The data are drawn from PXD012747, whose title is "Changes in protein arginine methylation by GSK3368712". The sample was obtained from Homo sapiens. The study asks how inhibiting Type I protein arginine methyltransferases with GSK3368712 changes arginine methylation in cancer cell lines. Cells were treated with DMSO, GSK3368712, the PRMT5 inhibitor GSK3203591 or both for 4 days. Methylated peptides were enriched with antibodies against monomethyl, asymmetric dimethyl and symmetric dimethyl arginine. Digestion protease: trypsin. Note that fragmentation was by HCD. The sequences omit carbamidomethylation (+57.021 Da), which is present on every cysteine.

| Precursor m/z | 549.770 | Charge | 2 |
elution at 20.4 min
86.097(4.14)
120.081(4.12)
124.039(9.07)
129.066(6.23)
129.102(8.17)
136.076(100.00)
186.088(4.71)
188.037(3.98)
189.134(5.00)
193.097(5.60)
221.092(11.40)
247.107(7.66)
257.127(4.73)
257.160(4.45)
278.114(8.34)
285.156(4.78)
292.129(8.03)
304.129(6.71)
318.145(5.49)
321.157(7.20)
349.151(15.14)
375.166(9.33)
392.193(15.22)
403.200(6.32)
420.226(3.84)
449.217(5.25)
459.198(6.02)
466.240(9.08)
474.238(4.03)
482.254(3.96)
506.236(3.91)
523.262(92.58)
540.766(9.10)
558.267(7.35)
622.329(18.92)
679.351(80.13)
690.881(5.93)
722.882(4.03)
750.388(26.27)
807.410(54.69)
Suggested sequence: AGYGAGVGGGYR[+14.0157], probability 0.99
Elemental formula: C48H71N15O15; Calculated mass: 1097.5254 Da; Matched intensity: 84%; Protein match: ATP-dependent RNA helicase A (DHX9, Q08211); Taxon: Homo sapiens; Neutral mass: 1097.525 Da
Peaks accounted for: 136.076 (imm(Y)), 523.262 (y5+), 679.351 (y7+), 807.410 (y9+), 750.388 (y8+), 622.329 (y6+), 392.193 (y3-NH3+), 349.151 (b4+), 221.092 (int. GY), 540.766 (precursor-H2O++), 466.240 (y4+), 278.114 (int. GYG), 292.129 (b3+), 558.267 (b7-H2O+), 321.157 (a4+), 129.066 (b2+), 459.198 (b6-H2O+), 193.097 (int. GY-CO), 449.217 (y4-NH3+), 189.134 (y1+), 285.156 (int. GAGV), 186.088 (int. GAG), 506.236 (y5-NH3+)